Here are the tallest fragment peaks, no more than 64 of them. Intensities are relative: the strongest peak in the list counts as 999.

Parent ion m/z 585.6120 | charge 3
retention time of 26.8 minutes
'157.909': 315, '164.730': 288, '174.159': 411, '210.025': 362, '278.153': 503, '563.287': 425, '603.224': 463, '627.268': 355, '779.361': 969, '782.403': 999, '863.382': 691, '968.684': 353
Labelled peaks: y2 +MK = 278.15, y5 +ADV = 563.29, y7 +SE = 779.36, b7 = 863.38
Candidate: FLKDDDELSEADVMK
P(correct): 90%
Mods: none
Chemical formula: C75H119N17O29S
Precursor mass error: +3.5 ppm
Intensity explained: 42%
Bond coverage: 4 of 14
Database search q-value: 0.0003
Residues whose order the peaks leave open: F1-E7, S9-E10, A11-V13, M14-K15

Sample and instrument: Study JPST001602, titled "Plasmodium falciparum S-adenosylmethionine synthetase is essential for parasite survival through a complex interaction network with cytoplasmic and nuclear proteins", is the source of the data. The sample: organism: Plasmodium falciparum; strain: NF54; extract: streptavidin pull-down of biotinylated proteins; method: nanoLC-MS/MS Orbitrap Exploris 480 DDA positive mode. Digestion enzyme: trypsin. Ion dissociation was performed by HCD.